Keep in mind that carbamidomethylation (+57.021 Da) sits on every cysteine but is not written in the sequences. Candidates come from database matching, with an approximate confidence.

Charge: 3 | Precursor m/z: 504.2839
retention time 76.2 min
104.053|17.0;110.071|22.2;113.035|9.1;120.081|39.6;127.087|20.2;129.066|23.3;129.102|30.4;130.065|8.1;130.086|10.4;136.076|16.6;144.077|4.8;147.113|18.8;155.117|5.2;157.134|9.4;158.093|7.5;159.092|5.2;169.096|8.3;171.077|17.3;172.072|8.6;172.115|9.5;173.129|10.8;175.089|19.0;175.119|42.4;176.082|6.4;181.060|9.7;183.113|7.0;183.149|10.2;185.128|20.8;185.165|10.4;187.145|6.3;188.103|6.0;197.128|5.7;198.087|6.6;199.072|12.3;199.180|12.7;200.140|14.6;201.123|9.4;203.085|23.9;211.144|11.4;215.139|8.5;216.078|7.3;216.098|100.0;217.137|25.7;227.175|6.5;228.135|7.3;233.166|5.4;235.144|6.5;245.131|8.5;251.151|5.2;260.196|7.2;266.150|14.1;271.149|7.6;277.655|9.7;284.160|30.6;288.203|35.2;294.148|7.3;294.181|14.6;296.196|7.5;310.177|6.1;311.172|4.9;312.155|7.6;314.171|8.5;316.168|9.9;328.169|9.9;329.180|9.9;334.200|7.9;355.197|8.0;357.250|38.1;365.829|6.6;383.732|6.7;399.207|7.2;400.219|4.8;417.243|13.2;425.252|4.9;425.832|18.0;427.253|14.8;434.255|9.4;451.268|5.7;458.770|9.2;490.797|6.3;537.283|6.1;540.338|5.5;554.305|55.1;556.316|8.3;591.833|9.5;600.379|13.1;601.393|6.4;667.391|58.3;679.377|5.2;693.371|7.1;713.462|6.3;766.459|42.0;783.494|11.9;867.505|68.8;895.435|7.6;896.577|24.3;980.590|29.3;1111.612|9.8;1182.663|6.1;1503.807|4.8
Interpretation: TNIAMLTVLHEIR, 99%
Mods: none | Formula: C66H115N19O19S | Monoisotopic mass: 1509.8337 Da | Error: -2.6 ppm | Explained intensity: 56% | Cleavages seen: 11 of 12 | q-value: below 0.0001 | Protein: Activating signal cointegrator 1 complex subunit 3 (ASCC3, Q8N3C0) | Protein's organism: Homo sapiens | Measured neutral mass: 1509.830 Da
Matched peaks: 175.119 = y(1), 288.203 = y(2), 417.243 = y(3), 554.305 = y(4), 277.655 = y(4)(2+), 667.391 = y(5), 334.200 = y(5)(2+), 766.459 = y(6), 383.732 = y(6)(2+), 867.505 = y(7), 434.255 = y(7)(2+), 980.590 = y(8), 490.797 = y(8)(2+), 556.316 = y(9)(2+), 1182.663 = y(10), 591.833 = y(10)(2+), 216.098 = b(2), 329.180 = b(3), 400.219 = b(4), 158.093 = y(1)-NH3, 537.283 = y(4)-NH3, 425.252 = y(7)-H2O(2+), 198.087 = b(2)-H2O, 199.072 = b(2)-NH3, 311.172 = b(3)-H2O, 312.155 = b(3)-NH3, 188.103 = a(2), 157.134 = internal IA-CO, 173.129 = internal TV-CO, 175.089 = internal AM-CO, 183.113 = internal TV-H2O, 185.128 = internal IA, 187.145 = internal LT-CO, 197.128 = internal LT-H2O, 200.140 = internal NI-CO, 201.123 = internal TV, 203.085 = internal AM, 215.139 = internal LT, 217.137 = internal ML-CO, 228.135 = internal NI, 245.131 = internal ML, 251.151 = internal LH, 316.168 = internal IAM, 451.268 = internal TVLH, 104.053 = immonium M, 110.071 = immonium H

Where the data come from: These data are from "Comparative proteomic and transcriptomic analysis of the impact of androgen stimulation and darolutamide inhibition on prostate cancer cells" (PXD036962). The sample is from Homo sapiens. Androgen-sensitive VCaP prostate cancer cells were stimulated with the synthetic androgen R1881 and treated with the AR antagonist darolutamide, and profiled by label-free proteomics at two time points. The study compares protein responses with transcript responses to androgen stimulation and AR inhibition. Experimental condition: strain: VCaP; material: prostate cancer cell line. The proteins had been digested by trypsin. Tandem mass spectra were obtained on Q Exactive Plus by means of HCD fragmentation.